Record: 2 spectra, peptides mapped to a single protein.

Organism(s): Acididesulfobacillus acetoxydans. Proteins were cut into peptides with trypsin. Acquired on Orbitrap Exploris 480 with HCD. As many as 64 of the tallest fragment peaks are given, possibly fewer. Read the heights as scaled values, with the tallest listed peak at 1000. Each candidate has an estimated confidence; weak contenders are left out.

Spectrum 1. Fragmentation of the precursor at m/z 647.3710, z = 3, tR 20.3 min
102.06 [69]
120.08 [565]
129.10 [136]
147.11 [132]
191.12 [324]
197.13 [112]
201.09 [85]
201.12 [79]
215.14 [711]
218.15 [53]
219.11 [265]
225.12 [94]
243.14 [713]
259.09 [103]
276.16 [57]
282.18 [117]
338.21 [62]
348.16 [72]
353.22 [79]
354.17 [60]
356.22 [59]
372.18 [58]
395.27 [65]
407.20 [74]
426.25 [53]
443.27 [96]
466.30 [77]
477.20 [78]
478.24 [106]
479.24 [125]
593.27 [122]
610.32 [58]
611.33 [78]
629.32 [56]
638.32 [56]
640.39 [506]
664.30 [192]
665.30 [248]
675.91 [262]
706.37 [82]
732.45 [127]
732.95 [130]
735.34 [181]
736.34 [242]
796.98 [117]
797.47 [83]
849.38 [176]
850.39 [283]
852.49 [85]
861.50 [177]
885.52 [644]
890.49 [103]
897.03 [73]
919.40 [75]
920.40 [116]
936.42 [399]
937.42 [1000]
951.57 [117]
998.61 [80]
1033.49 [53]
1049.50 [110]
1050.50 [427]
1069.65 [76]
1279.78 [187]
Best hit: FAEEIAPLAIPQKKGEAK - confident
Labelled peaks: immonium E 102.06 | immonium F 120.08 | y1-H2O 129.10 | y1 147.11 | a2 191.12 | y2-NH3 201.12 | y2 218.15 | b2 219.11 | int. IAP 282.18 | b3 348.16 | int. APLA 353.22 | int. EEI-H2O 354.17 | int. EEI 372.18 | int. IAPL 395.27 | y8^2+ 443.27 | b4 477.20 | y12^2+ 640.39 | y13^2+ 675.91 | y14^2+ 732.45 | y14^2+ 13C 732.95 | y15^2+ 796.98 | b15^2+ 797.47 | y16-H2O^2+ 852.49 | y16^2+ 861.50 | y8 885.52 | y17^2+ 897.03 | y9 998.61 | y10 1069.65 | y12 1279.78
Another precursor seems to contribute: ELISNAADAMEK (2+, m/z 646.32): b2 243.14 | y2 276.16 | b3 356.22 | y3 407.20 | y4 478.24 | y5 593.27 | y6 664.30 | y7 735.34 | y8 849.38 | y9 936.42 | y10 1049.50

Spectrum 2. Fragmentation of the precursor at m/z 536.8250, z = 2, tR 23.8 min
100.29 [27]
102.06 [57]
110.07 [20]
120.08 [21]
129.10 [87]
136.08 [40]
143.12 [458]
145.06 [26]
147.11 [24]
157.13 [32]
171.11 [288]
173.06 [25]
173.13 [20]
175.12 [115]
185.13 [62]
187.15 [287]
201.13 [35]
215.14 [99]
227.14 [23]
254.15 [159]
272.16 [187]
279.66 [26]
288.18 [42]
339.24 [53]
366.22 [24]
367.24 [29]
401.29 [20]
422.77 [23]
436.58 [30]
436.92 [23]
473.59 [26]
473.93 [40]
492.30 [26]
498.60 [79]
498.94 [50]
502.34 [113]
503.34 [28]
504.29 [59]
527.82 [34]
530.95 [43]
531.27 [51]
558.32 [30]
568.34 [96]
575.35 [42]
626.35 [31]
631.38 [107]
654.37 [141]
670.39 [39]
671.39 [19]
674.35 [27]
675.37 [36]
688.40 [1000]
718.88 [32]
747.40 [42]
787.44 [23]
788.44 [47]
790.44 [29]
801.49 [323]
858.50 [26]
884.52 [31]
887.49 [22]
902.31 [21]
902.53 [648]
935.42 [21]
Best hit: AVTLGETIIR - confident
Labelled peaks: immonium E 102.06 | a2 143.12 | b2 171.11 | int. VT-CO 173.13 | y1 175.12 | int. TL-CO 187.15 | int. VT 201.13 | int. TL 215.14 | b3-H2O 254.15 | b3 272.16 | b4-H2O 367.24 | y3 401.29 | y9-H2O^2+ 492.30 | y4 502.34 | p-H2O^2+ 527.82 | y5 631.38 | y6-H2O 670.39 | y6 688.40 | y7 801.49 | y8-H2O 884.52 | y8 902.53

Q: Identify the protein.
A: Acetyl-CoA acetyltransferase (DEACI_1115, A0A8S0WEZ2).

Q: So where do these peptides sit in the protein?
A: AVTLGETIIR (94-103), FAEEIAPLAIPQKKGEAK (195-212).

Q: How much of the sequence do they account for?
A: 28 of 395 residues, which is 7%.